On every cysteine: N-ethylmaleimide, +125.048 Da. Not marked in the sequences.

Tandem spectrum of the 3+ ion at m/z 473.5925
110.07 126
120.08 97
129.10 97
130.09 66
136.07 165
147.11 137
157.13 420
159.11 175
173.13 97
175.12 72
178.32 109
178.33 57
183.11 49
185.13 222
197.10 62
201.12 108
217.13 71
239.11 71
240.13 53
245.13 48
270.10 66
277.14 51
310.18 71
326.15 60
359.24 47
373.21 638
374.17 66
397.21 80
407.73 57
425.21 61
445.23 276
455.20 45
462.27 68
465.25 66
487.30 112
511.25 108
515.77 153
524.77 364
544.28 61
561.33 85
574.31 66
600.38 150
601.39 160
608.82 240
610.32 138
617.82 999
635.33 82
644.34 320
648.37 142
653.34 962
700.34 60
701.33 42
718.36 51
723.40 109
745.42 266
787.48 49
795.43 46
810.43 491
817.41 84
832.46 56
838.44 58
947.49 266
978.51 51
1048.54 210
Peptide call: LASVTHSLVNSYK - 0.99
Monoisotopic mass: 1417.7565 Da | Precursor mass error: -0.6 ppm | Bonds covered: 12 of 12 | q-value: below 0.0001 | Observed mass: 1417.756 Da | Peptide ends: one end was not made by the enzyme | Residues the ladder does not order: none
Fragment annotation:
m/z 110.07: immonium H
m/z 129.10: y1-H2O
m/z 130.09: y1-NH3
m/z 136.07: immonium Y
m/z 147.11: y1
m/z 157.13: a2
m/z 173.13: internal VT-CO
m/z 183.11: internal VT-H2O
m/z 185.13: b2
m/z 201.12: internal VT
m/z 239.11: internal TH
m/z 310.18: y2
m/z 397.21: y3
m/z 425.21: internal SVTH
m/z 465.25: y8-H2O(2+)
m/z 511.25: y4
m/z 515.77: y9-H2O(2+)
m/z 524.77: y9(2+)
m/z 574.31: y10(2+)
m/z 608.82: y11-H2O(2+)
m/z 610.32: y5
m/z 617.82: y11(2+)
m/z 644.34: y12-H2O(2+)
m/z 653.34: y12(2+)
m/z 723.40: y6
m/z 810.43: y7
m/z 947.49: y8
m/z 1048.54: y9

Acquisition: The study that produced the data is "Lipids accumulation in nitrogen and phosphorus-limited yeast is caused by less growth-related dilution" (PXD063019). The study covers Yarrowia lipolytica and Rhodotorula toruloides. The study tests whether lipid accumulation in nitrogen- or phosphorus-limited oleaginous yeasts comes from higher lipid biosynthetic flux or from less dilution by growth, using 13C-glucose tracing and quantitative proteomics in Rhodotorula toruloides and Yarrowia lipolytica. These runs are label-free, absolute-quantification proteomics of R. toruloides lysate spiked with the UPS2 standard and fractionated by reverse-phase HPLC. Sample details: strain: IFO0880; material: cells; method: label-free data-dependent acquisition, Orbitrap Fusion Lumos. Proteins were subjected to digestion with trypsin. Frag. method: HCD.